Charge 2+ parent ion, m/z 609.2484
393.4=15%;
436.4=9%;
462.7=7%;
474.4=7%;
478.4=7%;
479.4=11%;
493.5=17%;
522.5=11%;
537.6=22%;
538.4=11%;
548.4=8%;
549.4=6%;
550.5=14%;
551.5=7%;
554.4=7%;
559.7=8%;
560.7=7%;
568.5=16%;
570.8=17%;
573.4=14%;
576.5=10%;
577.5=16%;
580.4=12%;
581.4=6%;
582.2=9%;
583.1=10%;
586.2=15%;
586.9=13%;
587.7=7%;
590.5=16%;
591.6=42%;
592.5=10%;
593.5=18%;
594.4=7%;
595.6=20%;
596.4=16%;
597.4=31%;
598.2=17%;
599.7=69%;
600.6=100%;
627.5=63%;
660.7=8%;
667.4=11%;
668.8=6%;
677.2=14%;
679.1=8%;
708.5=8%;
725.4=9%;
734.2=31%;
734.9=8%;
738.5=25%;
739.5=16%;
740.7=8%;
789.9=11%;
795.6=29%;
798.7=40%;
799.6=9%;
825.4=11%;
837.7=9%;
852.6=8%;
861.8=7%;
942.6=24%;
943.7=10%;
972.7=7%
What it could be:
- GW(+31.99)M(+15.99)SDAEFAR: high
PTMs: dioxidation on W2 and oxidation on M3
Elemental formula: C51H72N14O19S
Calculated monoisotopic mass: 1216.4819 Da
Mass error: +0.3 ppm
Backbone bonds with an ion: 7 of 9
Source protein: Lipoxygenase (LOX6, D8SDE9)
Species: Selaginella moellendorffii
Order not fixed by the main ion series: G1-W2, A9-R10
What each peak is:
393.4=15% y(3);
436.4=9% ?;
462.7=7% ?;
474.4=7% ?;
478.4=7% ?;
479.4=11% ?;
493.5=17% ?;
522.5=11% y(4);
537.6=22% ?;
538.4=11% ?;
548.4=8% ?;
549.4=6% ?;
550.5=14% ?;
551.5=7% ?;
554.4=7% ?;
559.7=8% ?;
560.7=7% ?;
568.5=16% ?;
570.8=17% ?;
573.4=14% ?;
576.5=10% ?;
577.5=16% ?;
580.4=12% ?;
581.4=6% ?;
582.2=9% ?;
583.1=10% ?;
586.2=15% ?;
586.9=13% ?;
587.7=7% ?;
590.5=16% ?;
591.6=42% ?;
592.5=10% ?;
593.5=18% y(5);
594.4=7% y(5)+i;
595.6=20% ?;
596.4=16% ?;
597.4=31% ?;
598.2=17% ?;
599.7=69% ?;
600.6=100% precursor-H2O^2;
627.5=63% ?;
660.7=8% ?;
667.4=11% ?;
668.8=6% ?;
677.2=14% ?;
679.1=8% ?;
708.5=8% y(6);
725.4=9% ?;
734.2=31% ?;
734.9=8% ?;
738.5=25% ?;
739.5=16% ?;
740.7=8% ?;
789.9=11% ?;
795.6=29% y(7);
798.7=40% ?;
799.6=9% ?;
825.4=11% b(7);
837.7=9% ?;
852.6=8% ?;
861.8=7% ?;
942.6=24% y(8);
943.7=10% y(8)+i;
972.7=7% b(8)

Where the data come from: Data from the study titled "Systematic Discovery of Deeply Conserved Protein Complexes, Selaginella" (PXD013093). This one is from Selaginella moellendorffii. Sample conditions: run type: fraction series; material: green tissue; extract: native protein extract, size exclusion chromatography; fraction: SEC fraction 06. The digesting enzyme was trypsin. Instrument: Orbitrap Fusion Lumos. The fragment scans are low resolution (about ±0.5 m/z).